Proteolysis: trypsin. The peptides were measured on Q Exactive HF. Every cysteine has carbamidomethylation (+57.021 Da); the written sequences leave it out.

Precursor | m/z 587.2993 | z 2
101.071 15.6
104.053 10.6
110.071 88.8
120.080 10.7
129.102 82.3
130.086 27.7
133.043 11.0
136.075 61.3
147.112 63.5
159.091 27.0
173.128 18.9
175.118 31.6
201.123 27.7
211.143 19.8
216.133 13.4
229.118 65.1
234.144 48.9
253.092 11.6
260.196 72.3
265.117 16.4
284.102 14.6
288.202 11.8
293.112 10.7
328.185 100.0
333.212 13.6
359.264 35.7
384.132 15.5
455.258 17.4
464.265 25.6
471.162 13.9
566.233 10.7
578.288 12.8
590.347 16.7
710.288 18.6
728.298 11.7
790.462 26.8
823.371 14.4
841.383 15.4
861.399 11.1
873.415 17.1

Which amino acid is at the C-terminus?
K, lysine.

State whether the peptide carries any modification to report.
Modifications to report: none.

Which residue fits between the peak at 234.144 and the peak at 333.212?
gap=99.068; residue=valine (V); residue mass=99.068

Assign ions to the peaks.
147.112 = y1 +K, 234.144 = y2 +S, 333.212 = y3 +V, 590.347 = y6 +GSI, 790.462 = y8 +SI, 464.265 = y9^2+ +H, 384.132 = b3 +MDH, 471.162 = b4 +S, 728.298 = b7 +IGS, 841.383 = b8 +I, 129.102 = y1-H2O, 130.086 = y1-NH3, 216.133 = y2-H2O, 455.258 = y9-H2O^2+, 566.233 = b5-H2O, 710.288 = b7-H2O, 823.371 = b8-H2O, 578.288 = precursor-H2O^2+, 173.128 = SI-CO internal, 201.123 = SI internal, 253.092 = DH internal, 104.053 = M immonium, 110.071 = H immonium

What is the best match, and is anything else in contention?
- MDHSIGSIVSK (prob. 99%)